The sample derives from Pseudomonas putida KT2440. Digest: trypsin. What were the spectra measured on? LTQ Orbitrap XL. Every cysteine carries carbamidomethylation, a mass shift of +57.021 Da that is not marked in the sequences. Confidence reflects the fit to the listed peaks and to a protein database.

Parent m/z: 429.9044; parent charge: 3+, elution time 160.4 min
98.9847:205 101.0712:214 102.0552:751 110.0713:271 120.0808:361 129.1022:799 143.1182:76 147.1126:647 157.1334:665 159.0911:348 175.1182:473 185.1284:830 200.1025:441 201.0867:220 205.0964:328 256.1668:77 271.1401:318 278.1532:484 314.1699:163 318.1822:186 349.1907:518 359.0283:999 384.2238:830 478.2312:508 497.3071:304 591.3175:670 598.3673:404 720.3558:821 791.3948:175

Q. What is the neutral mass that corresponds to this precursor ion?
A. 1286.691 Da, which is the difference m/z − 1.00728 multiplied by 3.

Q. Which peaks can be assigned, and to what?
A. b2 = 185.1284 | b4 = 384.2238 | y6 = 720.3558 | y1-H2O = 129.1022 | imm E = 102.0552 | y5 = 591.3175 | a2 = 157.1334 | y1 = 147.1126 | y3 = 349.1907 | y4 = 478.2312 | y2 = 278.1532 | int. AQ = 200.1025 | int. AAQ = 271.1401 | b5 = 497.3071 | int. AE = 201.0867 | imm Q = 101.0712 | y7 = 791.3948 | int. LAE = 314.1699 | b3 = 256.1668

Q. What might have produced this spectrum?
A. LAAQLAELEAMK
Conf.: 99%

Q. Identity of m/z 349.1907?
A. It is y3 at m/z 349.1907: the last 3 residues (AMK), charge 1+.

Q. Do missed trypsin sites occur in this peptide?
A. No missed sites.